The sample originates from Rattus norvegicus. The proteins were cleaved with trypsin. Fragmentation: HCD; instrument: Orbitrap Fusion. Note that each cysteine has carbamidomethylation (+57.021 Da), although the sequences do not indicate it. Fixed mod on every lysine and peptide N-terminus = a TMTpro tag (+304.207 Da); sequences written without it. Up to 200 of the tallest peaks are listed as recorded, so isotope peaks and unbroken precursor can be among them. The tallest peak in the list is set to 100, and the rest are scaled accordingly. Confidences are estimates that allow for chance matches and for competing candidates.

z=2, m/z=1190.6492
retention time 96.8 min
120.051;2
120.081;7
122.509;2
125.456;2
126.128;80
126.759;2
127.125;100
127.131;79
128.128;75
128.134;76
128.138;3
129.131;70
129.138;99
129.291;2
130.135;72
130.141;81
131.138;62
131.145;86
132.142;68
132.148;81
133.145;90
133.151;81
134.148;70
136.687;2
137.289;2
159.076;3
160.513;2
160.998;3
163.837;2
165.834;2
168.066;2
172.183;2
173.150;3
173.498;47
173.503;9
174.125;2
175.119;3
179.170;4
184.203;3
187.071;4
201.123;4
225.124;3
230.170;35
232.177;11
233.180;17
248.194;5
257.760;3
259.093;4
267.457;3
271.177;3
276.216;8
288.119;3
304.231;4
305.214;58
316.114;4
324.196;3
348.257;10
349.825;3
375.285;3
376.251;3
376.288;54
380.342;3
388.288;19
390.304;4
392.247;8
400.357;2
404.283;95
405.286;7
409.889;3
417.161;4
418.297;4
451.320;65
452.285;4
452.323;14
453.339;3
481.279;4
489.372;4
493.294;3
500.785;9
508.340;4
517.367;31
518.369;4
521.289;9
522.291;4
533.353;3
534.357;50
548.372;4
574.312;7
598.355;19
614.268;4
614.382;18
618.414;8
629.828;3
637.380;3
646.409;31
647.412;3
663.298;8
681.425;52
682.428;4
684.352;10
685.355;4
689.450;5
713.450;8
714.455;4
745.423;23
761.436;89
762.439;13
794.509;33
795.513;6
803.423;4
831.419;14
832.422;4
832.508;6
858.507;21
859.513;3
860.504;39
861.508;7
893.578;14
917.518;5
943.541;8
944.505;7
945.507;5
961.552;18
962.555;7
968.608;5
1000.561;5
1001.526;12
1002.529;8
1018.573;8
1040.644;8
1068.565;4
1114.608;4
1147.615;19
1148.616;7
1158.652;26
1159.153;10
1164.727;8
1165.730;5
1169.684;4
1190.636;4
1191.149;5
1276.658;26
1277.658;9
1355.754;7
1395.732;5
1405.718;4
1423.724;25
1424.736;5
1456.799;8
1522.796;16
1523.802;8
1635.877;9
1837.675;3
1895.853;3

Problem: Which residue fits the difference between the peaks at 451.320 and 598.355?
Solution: Observed difference: 147.035. Matching residue: methionine (M) with oxidation. Residue mass: 147.035.

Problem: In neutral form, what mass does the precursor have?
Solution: 2379.284 Da, i.e. (m/z − 1.00728) × 2.

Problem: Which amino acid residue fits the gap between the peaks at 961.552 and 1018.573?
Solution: Here the gap is 57.021, a match for glycine (G) with its residue mass of 57.021.

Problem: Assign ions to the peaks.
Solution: 451.32 (y1 +K), 598.36 (y2 +M(+15.99)), 745.42 (y3 +F), 858.51 (y4 +L), 404.28 (b1 +V), 517.37 (b2 +L), 646.41 (b3 +E), 761.44 (b4 +D), 860.50 (b5 +V), 961.55 (b6 +T), 1018.57 (b7 +G), 1147.62 (b8 +E), 1276.66 (b9 +E), 1423.72 (b10 +F), 1522.80 (b11 +V), 1635.88 (b12 +L), 534.36 (y2-CH4SO), 681.43 (y3-CH4SO), 794.51 (y4-CH4SO), 893.58 (y5-CH4SO), 1040.64 (y6-CH4SO), 1169.68 (y7-CH4SO), 1355.75 (y9-CH4SO), 1456.80 (y10-CH4SO), 943.54 (b6-H2O), 1000.56 (b7-H2O), 1405.72 (b10-H2O), 376.29 (a1), 489.37 (a2), 618.41 (a3), 832.51 (a5), 1395.73 (a10), 1158.65 (precursor-CH4SO²⁺), 159.08 (TG internal), 187.07 (GE internal), 201.12 (VT internal), 259.09 (EE internal), 288.12 (TGE internal), 316.11 (GEE internal), 417.16 (TGEE internal), 120.08 (imm F), 305.21 (cleaved tag), 126.13 (reporter ion), 127.13 (reporter ion), 127.13 (reporter ion), 128.13 (reporter ion), 128.13 (reporter ion), 128.14 (reporter ion), 129.13 (reporter ion), 129.14 (reporter ion), 130.14 (reporter ion), 130.14 (reporter ion), 131.14 (reporter ion), 131.15 (reporter ion), 132.14 (reporter ion), 132.15 (reporter ion), 133.15 (reporter ion), 133.15 (reporter ion), 134.15 (reporter ion), 405.29 (b1 M+1), 452.32 (y1 M+1), 518.37 (b2 M+1), 647.41 (b3 M+1), 682.43 (y3-CH4SO M+1), 762.44 (b4 M+1), 795.51 (y4-CH4SO M+1), 859.51 (y4 M+1), 861.51 (b5 M+1), 962.56 (b6 M+1), 1148.62 (b8 M+1), 1159.15 (precursor-CH4SO²⁺ M+1), 1277.66 (b9 M+1), 1424.74 (b10 M+1), 1523.80 (b11 M+1)

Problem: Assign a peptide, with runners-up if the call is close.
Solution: VLEDVTGEEFVLFM(+15.99)K (very strong)

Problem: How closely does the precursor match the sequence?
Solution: Since the calculated m/z is 1190.6519, the error works out to -2.3 ppm.

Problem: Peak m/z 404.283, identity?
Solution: That's b1 at m/z 404.283, in other words the first residue (V), charge 1+.

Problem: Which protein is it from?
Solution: Apoptosis inhibitor 5 (Api5, B1WC49), residues 182 to 196.